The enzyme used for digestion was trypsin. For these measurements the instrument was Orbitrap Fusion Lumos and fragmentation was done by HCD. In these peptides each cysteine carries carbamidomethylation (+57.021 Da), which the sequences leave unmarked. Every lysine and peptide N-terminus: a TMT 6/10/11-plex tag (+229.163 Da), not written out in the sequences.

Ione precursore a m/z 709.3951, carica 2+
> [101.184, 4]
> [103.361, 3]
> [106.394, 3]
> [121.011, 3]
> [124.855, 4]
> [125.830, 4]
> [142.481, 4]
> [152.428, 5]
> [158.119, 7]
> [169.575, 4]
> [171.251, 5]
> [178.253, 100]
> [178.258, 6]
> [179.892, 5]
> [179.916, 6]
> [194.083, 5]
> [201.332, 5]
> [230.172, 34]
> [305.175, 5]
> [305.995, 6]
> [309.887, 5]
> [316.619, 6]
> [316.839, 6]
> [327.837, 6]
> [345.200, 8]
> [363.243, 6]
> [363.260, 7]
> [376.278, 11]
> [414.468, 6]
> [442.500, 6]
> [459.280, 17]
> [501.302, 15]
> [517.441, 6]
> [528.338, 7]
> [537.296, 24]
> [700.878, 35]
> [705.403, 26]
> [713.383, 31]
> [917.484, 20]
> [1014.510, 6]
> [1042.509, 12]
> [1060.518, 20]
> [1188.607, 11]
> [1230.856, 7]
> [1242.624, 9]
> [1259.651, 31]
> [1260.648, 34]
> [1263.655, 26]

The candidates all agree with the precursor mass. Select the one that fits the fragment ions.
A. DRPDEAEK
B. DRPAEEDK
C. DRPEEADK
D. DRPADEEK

Option: A; peptide: DRPDEAEK.

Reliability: strong, 90%
Assigned peaks:
376.278  y1+
705.403  y4+
917.484  y6+
537.296  y7++
345.200  b1+
501.302  b2+
713.383  b4+
1042.509  b7+
1014.510  a7+
700.878  precursor-NH3++
230.172  tag ion